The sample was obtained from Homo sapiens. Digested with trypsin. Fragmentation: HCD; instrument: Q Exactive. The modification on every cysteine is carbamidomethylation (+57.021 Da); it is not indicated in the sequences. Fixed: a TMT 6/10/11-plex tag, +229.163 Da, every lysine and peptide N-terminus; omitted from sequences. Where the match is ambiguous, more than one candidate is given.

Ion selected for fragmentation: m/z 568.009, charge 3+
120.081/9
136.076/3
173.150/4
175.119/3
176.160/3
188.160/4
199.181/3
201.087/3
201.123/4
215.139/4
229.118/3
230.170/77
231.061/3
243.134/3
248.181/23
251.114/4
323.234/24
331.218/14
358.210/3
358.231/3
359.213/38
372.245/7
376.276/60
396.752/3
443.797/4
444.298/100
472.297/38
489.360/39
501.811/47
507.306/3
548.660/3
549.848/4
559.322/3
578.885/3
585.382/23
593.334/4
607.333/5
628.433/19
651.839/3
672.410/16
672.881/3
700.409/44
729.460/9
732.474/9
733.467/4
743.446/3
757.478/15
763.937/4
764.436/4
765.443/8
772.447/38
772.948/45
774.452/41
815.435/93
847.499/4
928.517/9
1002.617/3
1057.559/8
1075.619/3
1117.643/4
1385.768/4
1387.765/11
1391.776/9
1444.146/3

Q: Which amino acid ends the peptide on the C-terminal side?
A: Residue: lysine (K).

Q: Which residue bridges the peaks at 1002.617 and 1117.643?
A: The two peaks differ by 115.026; this matches aspartate (D), residue mass 115.027.

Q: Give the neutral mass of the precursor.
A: 1701.005 Da, from (m/z − 1.00728) × 3.

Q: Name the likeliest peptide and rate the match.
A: ELIDDIERLK
Probability: 0.99

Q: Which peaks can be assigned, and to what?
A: {"y_5^2": 444.298, "b_5": 815.435, "tag ion": 230.170, "y_1": 376.276, "y_6^2": 501.811, "b_4": 700.409, "y_2": 489.360, "b_1": 359.213, "b_2": 472.297, "y_3^2": 323.234, "b_3": 585.382, "y_3-NH3": 628.433, "y_9^2": 672.410, "y_4-NH3": 757.478, "a_1": 331.218, "b_6": 928.517, "b_7": 1057.559, "b_8^2": 607.333, "y_7": 1117.643, "ID-CO internal": 201.123, "IE-CO internal": 215.139, "IE internal": 243.134, "DD internal": 231.061, "y_6": 1002.617, "y_7^2": 559.322, "ID internal": 229.118}